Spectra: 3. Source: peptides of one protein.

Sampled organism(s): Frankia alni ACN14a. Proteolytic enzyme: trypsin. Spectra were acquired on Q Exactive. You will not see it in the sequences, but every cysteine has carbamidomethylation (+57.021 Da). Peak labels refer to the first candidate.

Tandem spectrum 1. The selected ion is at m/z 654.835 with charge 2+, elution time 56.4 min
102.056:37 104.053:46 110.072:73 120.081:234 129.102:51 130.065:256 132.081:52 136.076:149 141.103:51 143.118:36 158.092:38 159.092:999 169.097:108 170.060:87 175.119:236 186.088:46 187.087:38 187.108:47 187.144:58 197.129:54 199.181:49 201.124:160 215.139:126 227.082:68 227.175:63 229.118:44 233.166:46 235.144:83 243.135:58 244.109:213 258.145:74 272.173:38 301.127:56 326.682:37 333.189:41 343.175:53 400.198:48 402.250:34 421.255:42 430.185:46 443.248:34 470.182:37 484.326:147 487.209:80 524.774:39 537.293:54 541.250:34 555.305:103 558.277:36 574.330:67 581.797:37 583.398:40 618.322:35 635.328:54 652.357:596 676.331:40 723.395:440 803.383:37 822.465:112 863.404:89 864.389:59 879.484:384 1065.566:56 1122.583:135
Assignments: immonium W = 159.09; y5 = 652.36; y6 = 723.40; y8 = 879.48; b2 = 244.11; y10 = 1122.58; y7 = 822.47; int(AP) = 169.10; y4 = 555.31; b4 = 487.21; int(GWG) = 301.13; y9 = 1065.57; y5-NH3 = 635.33; y4-H2O = 537.29; int(WGV) = 343.18; int(AP-CO) = 141.10; int(GWGV) = 400.20; b3 = 430.19; y9-NH3++ = 524.77; y2 = 272.17; y5++ = 326.68
Sequence: WGWGVAPPWRP (99%)

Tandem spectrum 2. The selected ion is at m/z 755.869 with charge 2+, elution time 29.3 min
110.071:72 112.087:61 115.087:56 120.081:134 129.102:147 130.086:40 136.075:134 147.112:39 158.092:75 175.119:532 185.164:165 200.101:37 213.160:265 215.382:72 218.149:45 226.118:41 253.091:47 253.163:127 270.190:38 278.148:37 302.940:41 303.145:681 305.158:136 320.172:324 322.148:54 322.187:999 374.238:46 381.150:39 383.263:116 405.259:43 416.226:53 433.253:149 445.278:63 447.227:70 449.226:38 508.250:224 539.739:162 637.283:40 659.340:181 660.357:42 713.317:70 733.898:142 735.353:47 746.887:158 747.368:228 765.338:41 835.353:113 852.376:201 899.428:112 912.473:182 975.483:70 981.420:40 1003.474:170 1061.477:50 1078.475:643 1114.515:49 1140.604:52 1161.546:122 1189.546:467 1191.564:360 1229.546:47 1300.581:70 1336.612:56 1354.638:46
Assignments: y2 = 322.19; b2-NH3 = 303.15; y9 = 1078.48; y1 = 175.12; b10 = 1189.55; y10 = 1191.56; b2 = 320.17; parent-NH3++ = 747.37; y4 = 508.25; y7 = 852.38; b5 = 659.34; b8 = 1003.47; y9++ = 539.74; b3 = 433.25; y2-NH3 = 305.16; immonium Y = 136.08; immonium F = 120.08; a10 = 1161.55; y7-NH3 = 835.35; y1-NH3 = 158.09; a8 = 975.48; immonium R-NH3 = 112.09; b11 = 1336.61; b3-NH3 = 416.23; a3 = 405.26; y6 = 765.34; y8 = 981.42; y5 = 637.28; int(RI) = 270.19
Sequence: YRIPESQEGEFR (99%)

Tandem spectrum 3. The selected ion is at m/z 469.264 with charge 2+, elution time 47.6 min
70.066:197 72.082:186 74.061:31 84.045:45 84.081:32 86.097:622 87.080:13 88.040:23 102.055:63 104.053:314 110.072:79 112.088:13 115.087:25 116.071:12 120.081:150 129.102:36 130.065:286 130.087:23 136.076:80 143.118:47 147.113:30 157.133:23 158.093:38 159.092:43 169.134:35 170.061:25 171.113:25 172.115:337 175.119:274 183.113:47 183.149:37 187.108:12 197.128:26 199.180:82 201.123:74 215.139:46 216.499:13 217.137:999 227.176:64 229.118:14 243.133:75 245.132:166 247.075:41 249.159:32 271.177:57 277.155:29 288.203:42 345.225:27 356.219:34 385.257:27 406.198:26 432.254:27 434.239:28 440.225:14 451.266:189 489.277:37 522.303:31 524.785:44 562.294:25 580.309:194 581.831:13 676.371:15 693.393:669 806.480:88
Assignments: a2 = 217.14; y5 = 693.39; immonium L/I = 86.10; immonium M = 104.05; y1 = 175.12; y4 = 580.31; y3 = 451.27; b2 = 245.13; y6 = 806.48; int(IL-CO) = 199.18; immonium Y = 136.08; int(LE) = 243.13; int(IL) = 227.18; immonium E = 102.06; y2-NH3 = 271.18; int(LE-CO) = 215.14; immonium E-H2O = 84.05; y2 = 288.20; y1-NH3 = 158.09; int(ILE) = 356.22; int(YI-CO) = 249.16; int(YI) = 277.16; y3-NH3 = 434.24; int(LEY) = 406.20; y4-H2O = 562.29; y5-NH3 = 676.37; immonium R-NH3 = 112.09
Sequence: MILEYIR (99%)

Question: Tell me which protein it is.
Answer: ABM domain-containing protein (FRAAL2473, Q0RMX4).

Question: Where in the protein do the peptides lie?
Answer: MILEYIR (1-7), YRIPESQEGEFR (8-19), WGWGVAPPWRP (246-256).

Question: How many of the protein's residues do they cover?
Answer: Covered residues: 30/256 (12%).